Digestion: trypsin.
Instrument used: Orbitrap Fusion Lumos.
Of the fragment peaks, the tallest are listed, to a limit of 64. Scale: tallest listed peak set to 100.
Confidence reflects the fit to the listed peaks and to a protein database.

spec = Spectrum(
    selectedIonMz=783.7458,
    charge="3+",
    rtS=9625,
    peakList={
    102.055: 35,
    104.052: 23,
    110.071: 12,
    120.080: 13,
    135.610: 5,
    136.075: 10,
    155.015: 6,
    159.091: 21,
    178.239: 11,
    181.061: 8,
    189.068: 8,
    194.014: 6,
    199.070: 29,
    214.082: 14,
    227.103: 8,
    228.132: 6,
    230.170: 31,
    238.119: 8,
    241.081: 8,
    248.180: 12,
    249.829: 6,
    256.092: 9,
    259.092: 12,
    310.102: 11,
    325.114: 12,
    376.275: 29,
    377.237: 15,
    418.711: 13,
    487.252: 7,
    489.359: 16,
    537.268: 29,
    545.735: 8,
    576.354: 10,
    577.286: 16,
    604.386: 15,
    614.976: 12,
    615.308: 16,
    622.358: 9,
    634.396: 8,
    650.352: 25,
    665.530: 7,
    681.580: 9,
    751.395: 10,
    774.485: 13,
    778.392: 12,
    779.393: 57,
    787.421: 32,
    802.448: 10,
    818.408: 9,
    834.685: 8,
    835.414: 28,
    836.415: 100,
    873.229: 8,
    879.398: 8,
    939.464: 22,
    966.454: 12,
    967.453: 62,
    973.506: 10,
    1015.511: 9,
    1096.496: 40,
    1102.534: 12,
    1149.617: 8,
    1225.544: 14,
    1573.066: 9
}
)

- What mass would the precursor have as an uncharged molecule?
  2348.216 Da, which is the difference m/z − 1.00728 multiplied by 3.

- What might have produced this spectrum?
  [+229.1629]-EMSPLWEMVQDGIDLK[+229.1629], 99%

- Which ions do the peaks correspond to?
  102.055  imm. E
104.052  imm. M
159.091  imm. W
230.170  whole tag
376.275  y1
489.359  y2
577.286  b3
604.386  y3
774.485  y5
787.421  b5
973.506  b6
1102.534  b7